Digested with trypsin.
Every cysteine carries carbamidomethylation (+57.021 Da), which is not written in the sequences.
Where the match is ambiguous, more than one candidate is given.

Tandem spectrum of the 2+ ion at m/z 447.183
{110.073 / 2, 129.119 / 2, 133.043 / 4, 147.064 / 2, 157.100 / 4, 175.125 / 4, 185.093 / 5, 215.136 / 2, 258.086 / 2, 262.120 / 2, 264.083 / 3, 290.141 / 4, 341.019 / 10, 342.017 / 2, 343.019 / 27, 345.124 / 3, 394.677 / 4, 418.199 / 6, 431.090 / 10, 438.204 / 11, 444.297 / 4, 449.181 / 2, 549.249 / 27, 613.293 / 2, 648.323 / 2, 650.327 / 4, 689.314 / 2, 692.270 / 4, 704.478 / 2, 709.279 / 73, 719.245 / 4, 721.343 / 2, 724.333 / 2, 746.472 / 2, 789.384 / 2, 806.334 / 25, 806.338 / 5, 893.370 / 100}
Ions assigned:
- y2, 290.141
- y3, 418.199
- y4, 549.249
- y5, 709.279
- y6, 806.334
- b2, 185.093
- b3, 345.124
- b6, 719.245
- a2, 157.100
- imm C(cam), 133.043
Likeliest peptide: SPCMQDR (confidence 0.99)
PTMs: only the fixed ones
Calculated mass: 892.3531 Da
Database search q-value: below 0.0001
Precursor neutral mass: 892.351 Da